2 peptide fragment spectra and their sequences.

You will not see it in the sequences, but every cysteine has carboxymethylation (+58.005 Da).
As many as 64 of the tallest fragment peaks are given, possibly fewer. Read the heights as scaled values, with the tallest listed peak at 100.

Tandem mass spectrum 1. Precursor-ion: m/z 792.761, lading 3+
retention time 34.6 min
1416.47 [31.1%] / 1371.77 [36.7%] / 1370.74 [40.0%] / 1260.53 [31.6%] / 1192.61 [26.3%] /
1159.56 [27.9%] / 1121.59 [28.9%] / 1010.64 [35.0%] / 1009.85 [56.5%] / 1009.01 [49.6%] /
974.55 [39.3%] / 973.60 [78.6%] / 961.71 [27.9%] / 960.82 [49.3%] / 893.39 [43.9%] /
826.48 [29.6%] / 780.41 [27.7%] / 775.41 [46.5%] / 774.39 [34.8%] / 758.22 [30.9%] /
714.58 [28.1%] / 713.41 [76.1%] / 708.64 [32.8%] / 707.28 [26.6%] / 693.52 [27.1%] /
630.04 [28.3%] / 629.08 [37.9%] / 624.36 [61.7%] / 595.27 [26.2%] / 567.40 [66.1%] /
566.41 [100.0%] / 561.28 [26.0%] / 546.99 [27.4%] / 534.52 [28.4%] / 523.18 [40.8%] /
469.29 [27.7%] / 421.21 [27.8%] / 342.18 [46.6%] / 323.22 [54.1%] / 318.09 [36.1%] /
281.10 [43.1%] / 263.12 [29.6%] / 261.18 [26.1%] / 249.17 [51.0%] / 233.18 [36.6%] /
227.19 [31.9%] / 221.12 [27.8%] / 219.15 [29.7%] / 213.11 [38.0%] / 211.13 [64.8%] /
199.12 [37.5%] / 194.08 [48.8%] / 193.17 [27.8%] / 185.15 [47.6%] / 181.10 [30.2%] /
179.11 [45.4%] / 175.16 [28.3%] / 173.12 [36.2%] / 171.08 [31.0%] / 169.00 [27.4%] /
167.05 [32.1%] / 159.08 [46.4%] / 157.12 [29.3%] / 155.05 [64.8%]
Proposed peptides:
  PTCPPPELLGGPSVFIFPPKPK (0.99)
Bonds covered: 13 of 21
Interpreted peaks:
a_2: 171.08
b_2-H2O: 181.10
b_2: 199.12
y_4: 469.29
y_5: 566.41
y_11++: 629.08
b_14-H2O++: 693.52
y_6: 713.41
y_6 13C: 714.58
b_7: 780.41
y_7: 826.48
b_8: 893.39
y_18++: 960.82
y_8: 973.60
y_8 13C: 974.55
y_19++: 1009.01
y_10: 1159.56
y_13: 1370.74
y_13 13C: 1371.77

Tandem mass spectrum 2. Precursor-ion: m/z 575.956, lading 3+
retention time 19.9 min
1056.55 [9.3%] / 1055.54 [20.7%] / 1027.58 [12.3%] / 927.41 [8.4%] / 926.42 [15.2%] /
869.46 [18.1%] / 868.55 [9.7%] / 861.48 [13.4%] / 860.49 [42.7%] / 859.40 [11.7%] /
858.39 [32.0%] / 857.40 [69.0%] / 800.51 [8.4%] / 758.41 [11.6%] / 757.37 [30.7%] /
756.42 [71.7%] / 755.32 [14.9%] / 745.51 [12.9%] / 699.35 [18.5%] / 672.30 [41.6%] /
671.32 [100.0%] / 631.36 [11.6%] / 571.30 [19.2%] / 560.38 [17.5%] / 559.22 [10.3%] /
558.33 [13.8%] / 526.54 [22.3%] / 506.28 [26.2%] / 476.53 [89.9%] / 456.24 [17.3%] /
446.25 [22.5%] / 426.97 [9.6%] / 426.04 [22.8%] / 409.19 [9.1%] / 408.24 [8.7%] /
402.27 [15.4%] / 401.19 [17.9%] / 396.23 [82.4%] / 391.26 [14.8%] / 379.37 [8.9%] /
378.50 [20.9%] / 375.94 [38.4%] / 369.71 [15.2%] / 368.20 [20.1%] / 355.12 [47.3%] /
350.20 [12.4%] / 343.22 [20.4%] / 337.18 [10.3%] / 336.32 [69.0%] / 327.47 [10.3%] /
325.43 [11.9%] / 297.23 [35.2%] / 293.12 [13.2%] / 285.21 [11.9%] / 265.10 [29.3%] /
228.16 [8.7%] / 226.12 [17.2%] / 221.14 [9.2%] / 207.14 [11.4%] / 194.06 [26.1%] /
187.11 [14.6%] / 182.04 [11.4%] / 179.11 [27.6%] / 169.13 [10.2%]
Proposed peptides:
  RADLN[+0.9840]QGIGEPQSPSR (0.85)
  RADLNQ[+0.9840]GIGEPQSPSR (0.15)
Bonds covered: 10 of 15
Interpreted peaks for the first candidate:
b_2: 228.16
y_6++: 336.32
b_3: 343.22
b_6++: 350.20
y_4: 446.25
b_4: 456.24
b_5: 571.30
y_6: 671.32
y_6 13C: 672.30
b_6: 699.35
b_7: 756.42
b_7 13C: 757.37
y_7: 800.51
y_8: 857.40
y_8 13C: 858.39
b_8: 869.46
b_9: 926.42
b_9 13C: 927.41
y_10: 1027.58
b_10: 1055.54
b_10 13C: 1056.55

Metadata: Digest: trypsin. The instrument was Orbitrap Fusion Lumos, and the fragmentation method was HCD. Fragment tolerance: 0.5 m/z.